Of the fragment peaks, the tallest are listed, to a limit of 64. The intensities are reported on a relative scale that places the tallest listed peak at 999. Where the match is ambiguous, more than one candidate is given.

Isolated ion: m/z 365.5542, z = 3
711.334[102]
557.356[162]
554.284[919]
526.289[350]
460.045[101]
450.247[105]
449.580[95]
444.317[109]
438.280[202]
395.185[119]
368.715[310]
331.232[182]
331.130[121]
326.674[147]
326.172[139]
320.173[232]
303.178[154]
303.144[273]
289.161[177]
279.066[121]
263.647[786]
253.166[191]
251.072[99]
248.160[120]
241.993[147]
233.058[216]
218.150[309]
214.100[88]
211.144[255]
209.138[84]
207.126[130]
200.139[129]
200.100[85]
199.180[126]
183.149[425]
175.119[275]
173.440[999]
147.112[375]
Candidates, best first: {"YRPHPLLAK": "confident, 99%"}
Modified residues: none; Calculated monoisotopic mass: 1093.6396 Da; Error: +1.0 ppm; Matched intensity: 34%; Bond coverage: 6 of 8; From protein: 3-hydroxybutyryl-CoA dehydrogenase (hbd, Q18AQ7); Location: 253-261; Observed mass: 1093.641 Da; Stretches of unproven order: Y1-R2, P3-H4
Peaks accounted for:
147.11  y1
218.15  y2
331.23  y3
444.32  y4
320.17  b2
554.28  b4
326.17  b5^2
200.14  y2-H2O
303.14  b2-NH3
526.29  a4

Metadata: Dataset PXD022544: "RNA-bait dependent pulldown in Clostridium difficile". Species of origin: Clostridioides difficile 630. Protein cleavage by trypsin. Fragment spectra were generated by HCD and measured on Orbitrap Fusion.